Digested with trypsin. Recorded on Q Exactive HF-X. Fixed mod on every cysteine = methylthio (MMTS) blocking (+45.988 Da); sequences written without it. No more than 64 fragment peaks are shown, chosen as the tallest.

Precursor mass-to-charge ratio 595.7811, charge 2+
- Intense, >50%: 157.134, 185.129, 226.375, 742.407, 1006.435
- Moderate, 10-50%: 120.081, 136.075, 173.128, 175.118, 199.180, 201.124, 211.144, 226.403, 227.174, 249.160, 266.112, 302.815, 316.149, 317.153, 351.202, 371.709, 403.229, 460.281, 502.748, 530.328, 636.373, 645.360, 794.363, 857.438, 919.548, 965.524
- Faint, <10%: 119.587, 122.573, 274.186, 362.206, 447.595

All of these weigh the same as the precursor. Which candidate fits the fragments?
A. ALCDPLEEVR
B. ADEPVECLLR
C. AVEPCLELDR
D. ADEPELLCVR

A, peptide ALCDPLEEVR.

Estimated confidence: confident, 99%
Assigned peaks: 157.134 = a2 | 742.407 = y6 | 1006.435 = y8 | 185.129 = b2 | 371.709 = y6²⁺ | 645.360 = y5 | 857.438 = y7 | 175.118 = y1 | 403.229 = y3 | 211.144 = int PL | 274.186 = y2